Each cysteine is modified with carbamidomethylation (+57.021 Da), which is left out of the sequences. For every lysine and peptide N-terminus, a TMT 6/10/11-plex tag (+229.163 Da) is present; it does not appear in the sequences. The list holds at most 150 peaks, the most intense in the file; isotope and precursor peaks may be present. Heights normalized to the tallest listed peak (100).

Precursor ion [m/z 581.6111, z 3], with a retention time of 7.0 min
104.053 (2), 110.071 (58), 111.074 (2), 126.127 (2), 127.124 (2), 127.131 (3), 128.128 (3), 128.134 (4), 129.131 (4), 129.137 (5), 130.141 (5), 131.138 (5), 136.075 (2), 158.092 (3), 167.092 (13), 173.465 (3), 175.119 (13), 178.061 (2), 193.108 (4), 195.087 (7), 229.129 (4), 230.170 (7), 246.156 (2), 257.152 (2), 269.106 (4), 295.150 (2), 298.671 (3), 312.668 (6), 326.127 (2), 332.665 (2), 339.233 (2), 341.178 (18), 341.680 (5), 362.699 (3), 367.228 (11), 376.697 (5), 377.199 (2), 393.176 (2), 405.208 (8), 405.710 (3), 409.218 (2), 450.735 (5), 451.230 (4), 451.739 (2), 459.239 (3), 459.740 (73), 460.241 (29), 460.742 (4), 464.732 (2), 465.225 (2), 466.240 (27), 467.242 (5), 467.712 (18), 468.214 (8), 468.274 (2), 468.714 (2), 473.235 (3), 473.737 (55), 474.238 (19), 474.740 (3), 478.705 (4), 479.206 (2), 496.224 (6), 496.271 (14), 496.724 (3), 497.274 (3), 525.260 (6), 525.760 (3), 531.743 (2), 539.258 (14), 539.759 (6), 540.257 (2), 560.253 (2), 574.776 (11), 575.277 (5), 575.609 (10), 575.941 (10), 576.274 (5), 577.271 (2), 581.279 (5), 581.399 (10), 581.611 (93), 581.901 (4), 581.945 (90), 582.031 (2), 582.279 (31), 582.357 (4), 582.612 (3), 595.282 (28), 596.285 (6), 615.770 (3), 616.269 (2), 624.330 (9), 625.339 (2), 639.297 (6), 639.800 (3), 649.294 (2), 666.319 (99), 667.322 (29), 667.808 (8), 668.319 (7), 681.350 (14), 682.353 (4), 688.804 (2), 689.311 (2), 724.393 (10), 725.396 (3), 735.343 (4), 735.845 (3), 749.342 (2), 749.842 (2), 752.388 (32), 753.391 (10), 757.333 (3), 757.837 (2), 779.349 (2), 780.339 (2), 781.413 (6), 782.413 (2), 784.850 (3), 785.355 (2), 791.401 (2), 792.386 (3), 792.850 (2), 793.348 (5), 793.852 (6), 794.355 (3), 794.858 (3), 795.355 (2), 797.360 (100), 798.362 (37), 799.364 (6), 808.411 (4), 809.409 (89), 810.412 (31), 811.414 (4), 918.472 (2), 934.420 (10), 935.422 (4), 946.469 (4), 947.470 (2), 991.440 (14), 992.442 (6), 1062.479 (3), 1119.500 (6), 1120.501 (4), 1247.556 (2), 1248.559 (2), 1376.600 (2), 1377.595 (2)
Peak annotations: 175.12 y1 +R | 246.16 y2 +A | 409.22 y3 +Y | 466.24 y4 +G | 595.28 y5 +E | 666.32 y6 +A | 797.36 y7 +M | 934.42 y8 +H | 467.71 y8++ | 991.44 y9 +G | 496.22 y9++ | 1062.48 y10 +A | 531.74 y10++ | 1119.50 y11 +G | 560.25 y11++ | 1247.56 y12 +Q | 1376.60 y13 +E | 688.80 y13++ | 367.23 b1 +H | 496.27 b2 +E | 624.33 b3 +Q | 312.67 b3++ | 681.35 b4 +G | 341.18 b4++ | 752.39 b5 +A | 376.70 b5++ | 809.41 b6 +G | 405.21 b6++ | 946.47 b7 +H | 473.74 b7++ | 539.26 b8++ +M | 574.78 b9++ +A | 639.30 b10++ +E | 667.81 b11++ +G | 749.34 b12++ +Y | 784.85 b13++ +A | 158.09 y1-NH3 | 229.13 y2-NH3 | 649.29 y6-NH3 | 779.35 y7-H2O | 780.34 y7-NH3 | 615.77 y12-NH3++ | 332.67 b4-NH3++ | 791.40 b6-H2O | 792.39 b6-NH3 | 464.73 b7-H2O++ | 465.23 b7-NH3++ | 339.23 a1 | 468.27 a2 | 724.39 a5 | 781.41 a6 | 918.47 a7 | 575.61 precursor-H2O+++ | 581.61 precursor+++ | 167.09 internal GH-CO | 195.09 internal GH | 269.11 internal HM | 326.13 internal GHM | 104.05 immonium M | 110.07 immonium H | 136.08 immonium Y | 230.17 whole tag | 126.13 reporter | 127.12 reporter | 127.13 reporter | 128.13 reporter | 128.13 reporter | 129.13 reporter | 129.14 reporter | 130.14 reporter | 131.14 reporter | 111.07 immonium H isotope | 341.68 b4++ isotope | 377.20 b5++ isotope | 405.71 b6++ isotope | 467.24 y4 isotope | 468.21 y8++ isotope | 468.71 y8++ 2nd isotope | 474.24 b7++ isotope | 474.74 b7++ 2nd isotope | 496.72 y9++ isotope | 497.27 b2 isotope | 539.76 b8++ isotope | 540.26 b8++ 2nd isotope | 575.28 b9++ isotope | 575.94 precursor-H2O+++ isotope | 576.27 precursor-H2O+++ 2nd isotope | 581.95 precursor+++ isotope | 582.28 precursor+++ 2nd isotope | 582.61 precursor+++ 3rd isotope | 596.29 y5 isotope | 616.27 y12-NH3++ isotope | 625.34 b3 isotope | 639.80 b10++ isotope | 667.32 y6 isotope | 682.35 b4 isotope | 689.31 y13++ isotope | 725.40 a5 isotope | 749.84 b12++ isotope | 753.39 b5 isotope | 782.41 a6 isotope | 785.36 b13++ isotope | 798.36 y7 isotope | 799.36 y7 2nd isotope | 810.41 b6 isotope | 811.41 b6 2nd isotope | 935.42 y8 isotope | 947.47 b7 isotope | 992.44 y9 isotope | 1120.50 y11 isotope | 1248.56 y12 isotope | 1377.60 y13 isotope
Leading candidate: HEQGAGHMAEGYAR, near certain
Calculated monoisotopic mass: 1741.8157 Da
Precursor error: -2.4 ppm
Bond coverage: 13 of 13
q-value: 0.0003
Residues the ladder does not order: none

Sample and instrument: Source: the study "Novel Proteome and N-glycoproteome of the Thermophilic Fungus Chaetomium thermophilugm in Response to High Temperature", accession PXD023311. Species: Thermochaetoides thermophila. Sample details: strain: CGMCC 3.17990; material: mycelium; medium: CCM medium; time: 3 days growth; temperature: 30, 50 and 55 °C mixed in one TMT set; fraction: 6. Proteins were digested with trypsin. Run on Q Exactive Plus, fragmented with HCD.